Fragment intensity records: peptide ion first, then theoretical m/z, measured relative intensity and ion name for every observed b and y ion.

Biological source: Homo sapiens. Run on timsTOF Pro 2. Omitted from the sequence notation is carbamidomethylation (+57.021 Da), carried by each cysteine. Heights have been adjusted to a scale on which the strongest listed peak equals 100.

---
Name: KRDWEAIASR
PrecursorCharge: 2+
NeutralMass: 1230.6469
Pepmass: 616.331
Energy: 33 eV
x: [400.230, 517.309, 715.352, 947.458, 1057.542]
height: [79, 100, 26, 95, 28]
label: ["b3", "y5", "b5", "y8", "b9"]

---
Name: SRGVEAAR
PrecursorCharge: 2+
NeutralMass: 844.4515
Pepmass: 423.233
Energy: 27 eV
x: [317.193, 446.236, 529.273, 545.304, 600.310, 602.326, 671.347]
height: [21, 52, 23, 100, 48, 60, 42]
label: ["y3", "y4", "b5", "y5", "b6", "y6", "b7"]

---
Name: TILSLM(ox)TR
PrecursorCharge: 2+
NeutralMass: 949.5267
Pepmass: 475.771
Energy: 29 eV
x: [423.202, 536.286, 623.318, 736.402, 849.486]
height: [37, 20, 100, 48, 34]
label: ["y3", "y4", "y5", "y6", "y7"]

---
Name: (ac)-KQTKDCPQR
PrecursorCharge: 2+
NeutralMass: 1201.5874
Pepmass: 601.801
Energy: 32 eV
x: [400.230, 560.261, 900.424, 1028.483, 1032.489]
height: [80, 100, 12, 58, 43]
label: ["y3", "y4", "b7", "b8", "y8"]

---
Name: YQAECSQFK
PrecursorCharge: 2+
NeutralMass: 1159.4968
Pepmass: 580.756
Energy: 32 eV
x: [292.129, 294.181, 363.166, 422.240, 492.209, 509.272, 652.240, 669.302, 798.345, 869.382, 997.441]
height: [27, 31, 20, 22, 8, 75, 16, 50, 35, 100, 22]
label: ["b2", "y2", "b3", "y3", "b4", "y4", "b5", "y5", "y6", "y7", "y8"]

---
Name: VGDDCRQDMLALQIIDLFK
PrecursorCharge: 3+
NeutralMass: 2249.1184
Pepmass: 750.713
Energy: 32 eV
x: [294.181, 407.265, 473.688, 495.305, 522.292, 539.208, 547.182, 595.750, 631.269, 635.376, 687.811, 748.460, 751.840, 876.519, 946.368, 989.603, 1047.522, 1060.640, 1076.032, 1077.409, 1173.724, 1190.493, 1261.530, 1304.765, 1374.614]
height: [8, 18, 37, 43, 42, 100, 9, 64, 81, 53, 7, 40, 21, 45, 20, 43, 48, 37, 54, 7, 23, 21, 15, 47, 7]
label: ["y2", "y3", "b8 2+", "y8 2+", "y4", "b9 2+", "b5", "b10 2+", "b11 2+", "y5", "b12 2+", "y6", "b13 2+", "y7", "b8", "y8", "y17 2+", "y9", "y18 2+", "b9", "y10", "b10", "b11", "y11", "b12"]

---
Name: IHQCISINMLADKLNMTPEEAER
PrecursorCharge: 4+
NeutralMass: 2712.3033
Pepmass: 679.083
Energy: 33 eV
x: [251.150, 317.146, 365.672, 375.199, 379.209, 416.196, 504.241, 538.737, 539.240, 549.265, 633.284, 652.324, 730.337, 739.356, 752.359, 808.901, 831.384, 852.440, 876.450, 931.443, 962.425, 966.483, 992.494, 1076.468, 1097.523, 1189.552, 1210.607, 1317.647, 1396.671, 1432.674]
height: [24, 22, 16, 9, 19, 57, 18, 9, 51, 59, 30, 56, 100, 21, 30, 45, 16, 41, 9, 41, 11, 19, 32, 9, 20, 9, 8, 10, 34, 9]
label: ["b2", "y5 2+", "y6 2+", "y3", "b3", "y7 2+", "y4", "y9 2+", "b4", "b9 2+", "y5", "b5", "y6", "b6", "y13 2+", "y14 2+", "y7", "b7", "b15 2+", "y16 2+", "y8", "b8", "b17 2+", "y9", "b9", "y10", "b10", "y11", "b12", "y12"]

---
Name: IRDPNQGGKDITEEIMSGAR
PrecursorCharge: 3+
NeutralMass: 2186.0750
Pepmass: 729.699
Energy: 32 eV
x: [270.192, 298.661, 303.178, 385.219, 390.210, 391.201, 483.759, 497.237, 521.250, 541.273, 553.779, 596.315, 597.815, 634.334, 648.339, 712.860, 724.374, 732.362, 763.377, 777.381, 781.395, 838.417, 892.419, 899.444, 901.939, 993.467, 1006.989, 1081.538, 1106.551, 1221.578]
height: [44, 35, 18, 53, 24, 19, 36, 39, 46, 100, 23, 40, 76, 54, 20, 22, 33, 30, 35, 7, 28, 14, 54, 19, 7, 49, 39, 33, 7, 23]
label: ["b2", "b5 2+", "y3", "b3", "y4", "b7 2+", "b9 2+", "y9 2+", "y5", "b10 2+", "y10 2+", "b5", "b11 2+", "y6", "b12 2+", "b13 2+", "b6", "y14 2+", "y7", "b14 2+", "b7", "b8", "y8", "b16 2+", "y17 2+", "y9", "b19 2+", "b10", "y10", "y11"]

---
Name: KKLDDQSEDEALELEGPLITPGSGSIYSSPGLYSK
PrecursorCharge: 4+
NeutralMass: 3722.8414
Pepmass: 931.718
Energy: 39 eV
x: [397.208, 601.309, 664.366, 686.833, 751.354, 751.398, 807.896, 838.430, 872.418, 900.929, 949.455, 1001.494, 1062.539, 1113.063, 1190.100, 1499.738]
height: [52, 34, 34, 84, 51, 39, 65, 18, 67, 29, 100, 58, 92, 45, 38, 30]
label: ["y3", "y11 2+", "y6", "b12 2+", "b13 2+", "y7", "b14 2+", "y8", "b15 2+", "b16 2+", "b17 2+", "y9", "b19 2+", "b20 2+", "b22 2+", "y15"]

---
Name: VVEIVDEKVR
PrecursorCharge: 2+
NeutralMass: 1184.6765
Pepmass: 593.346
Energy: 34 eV
x: [328.187, 402.282, 531.325, 646.352, 745.420, 784.409, 858.504, 987.547, 1086.615]
height: [76, 19, 36, 38, 100, 10, 57, 33, 9]
label: ["b3", "y3", "y4", "y5", "y6", "b7", "y7", "y8", "y9"]

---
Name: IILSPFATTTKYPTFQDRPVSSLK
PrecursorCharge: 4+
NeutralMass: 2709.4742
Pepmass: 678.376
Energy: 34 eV
x: [687.872, 1020.542, 1094.076, 1142.602, 1176.637, 1374.738, 1537.801, 1665.896]
height: [16, 100, 12, 26, 37, 26, 26, 29]
label: ["y12 2+", "y18 2+", "y19 2+", "y20 2+", "y10", "y12", "y13", "y14"]

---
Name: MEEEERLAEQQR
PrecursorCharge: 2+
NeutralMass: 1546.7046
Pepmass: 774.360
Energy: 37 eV
x: [431.236, 631.316, 744.400, 988.440, 1117.483, 1245.542]
height: [100, 88, 96, 83, 42, 42]
label: ["y3", "y5", "y6", "b8", "b9", "b10"]

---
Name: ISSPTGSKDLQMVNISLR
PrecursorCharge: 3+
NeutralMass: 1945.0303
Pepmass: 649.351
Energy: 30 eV
x: [488.319, 602.362, 658.871, 701.430, 786.409, 829.948, 832.471, 873.464, 916.980, 960.530]
height: [85, 79, 21, 48, 92, 100, 52, 21, 56, 44]
label: ["y4", "y5", "y11 2+", "y6", "b15 2+", "y15 2+", "y7", "y16 2+", "y17 2+", "y8"]

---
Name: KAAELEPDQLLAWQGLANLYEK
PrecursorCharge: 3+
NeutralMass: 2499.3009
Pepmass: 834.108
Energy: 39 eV
x: [439.219, 518.277, 548.288, 666.346, 737.383, 739.398, 907.488, 982.484, 1095.568, 1208.652, 1221.626, 1279.689]
height: [45, 75, 94, 69, 55, 88, 100, 20, 92, 59, 20, 86]
label: ["y3", "y9 2+", "b10 2+", "y5", "y6", "b7", "y8", "b9", "b10", "b11", "y10", "b12"]